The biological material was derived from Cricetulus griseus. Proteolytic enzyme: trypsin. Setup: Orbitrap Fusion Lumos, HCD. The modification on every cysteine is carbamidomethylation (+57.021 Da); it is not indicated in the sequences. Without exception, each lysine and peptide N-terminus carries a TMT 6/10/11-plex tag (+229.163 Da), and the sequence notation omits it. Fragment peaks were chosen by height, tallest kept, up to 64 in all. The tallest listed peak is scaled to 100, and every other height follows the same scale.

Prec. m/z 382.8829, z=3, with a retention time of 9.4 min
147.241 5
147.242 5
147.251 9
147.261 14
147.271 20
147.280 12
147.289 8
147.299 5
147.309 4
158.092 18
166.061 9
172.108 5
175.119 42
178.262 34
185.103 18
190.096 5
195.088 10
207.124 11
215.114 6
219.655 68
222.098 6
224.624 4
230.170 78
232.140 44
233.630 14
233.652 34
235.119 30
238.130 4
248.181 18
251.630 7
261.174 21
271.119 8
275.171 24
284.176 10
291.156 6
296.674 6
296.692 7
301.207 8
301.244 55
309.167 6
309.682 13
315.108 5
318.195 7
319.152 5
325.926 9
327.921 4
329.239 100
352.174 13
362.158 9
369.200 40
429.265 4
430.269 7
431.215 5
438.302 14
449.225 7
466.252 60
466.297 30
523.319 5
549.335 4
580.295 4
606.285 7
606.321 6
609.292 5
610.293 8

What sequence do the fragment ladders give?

For the precursor at m/z 382.8829 in charge state 3+, the neutral mass is 1145.627 Da.

The y ladder begins at 19.018 (water plus a proton) and is read from the C-terminus:
y1 175.119: +156.101 = R
y2 232.140: +57.021 = G
y3 369.200: +137.060 = H
y4 466.252: +97.052 = P
y5 580.295: +114.043 = N
Subtracting the last y ion from MH+: 566.34 = an unresolved gap

In the b series, reading runs from the N-terminus and begins at a proton (1.007):
b1 329.239: +328.232 = V with the terminal +229.16
b2 466.297: +137.058 = H

The complement of y 580.295 lies 101.05 from b 466.297: T

Peptide matched to the spectrum: VHTNPHGR, computed mass 1145.626 Da.

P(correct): 99%
Identified fragments: b1+ (329.239), tag ion (230.170), y4+ (466.252), a1+ (301.244), y2+ (232.140), y1+ (175.119), y3+ (369.200), b2++ (233.652), int. PH (235.119), b2+ (466.297), b3-H2O++ (275.171), y3++ (185.103), y1-NH3+ (158.092), y4++ (233.630), a2+ (438.302), y3-NH3+ (352.174), int. PH-CO (207.124), b3++ (284.176), int. HG (195.088), y4-NH3+ (449.225), y2-NH3+ (215.114), y5+ (580.295), b3-H2O+ (549.335)